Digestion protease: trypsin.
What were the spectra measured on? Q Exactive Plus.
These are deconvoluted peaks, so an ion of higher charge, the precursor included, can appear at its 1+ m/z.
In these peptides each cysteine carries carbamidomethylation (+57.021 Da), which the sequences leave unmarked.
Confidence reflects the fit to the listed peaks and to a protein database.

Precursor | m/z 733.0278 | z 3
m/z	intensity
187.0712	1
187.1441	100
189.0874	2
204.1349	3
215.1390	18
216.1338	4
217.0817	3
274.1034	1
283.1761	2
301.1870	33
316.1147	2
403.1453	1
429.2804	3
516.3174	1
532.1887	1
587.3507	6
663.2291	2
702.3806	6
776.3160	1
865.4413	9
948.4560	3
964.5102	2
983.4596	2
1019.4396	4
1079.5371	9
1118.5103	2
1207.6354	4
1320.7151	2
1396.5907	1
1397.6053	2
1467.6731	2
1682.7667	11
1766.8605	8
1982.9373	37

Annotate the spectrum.
187.1441 -> a_2; 1982.9373 -> y_18; 301.1870 -> y_3; 215.1390 -> b_2; 865.4413 -> y_8; 1079.5371 -> y_10; 1766.8605 -> y_16; 587.3507 -> y_6; 702.3806 -> y_7; 1207.6354 -> y_11; 216.1338 -> int(SK); 429.2804 -> y_4; 948.4560 -> y_17++; 217.0817 -> int(SE); 204.1349 -> y_2; 964.5102 -> y_9; 189.0874 -> int(SE-CO); 316.1147 -> int(EGE); 283.1761 -> y_3-H2O; 1320.7151 -> y_12; 983.4596 -> y_18-NH3++; 516.3174 -> y_5; 187.0712 -> int(EG); 403.1453 -> int(SEGE); 274.1034 -> int(SEG)

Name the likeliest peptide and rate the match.
TISEGEEMLKDVYDASKPGK (prob. 0.99)

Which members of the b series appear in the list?
b2.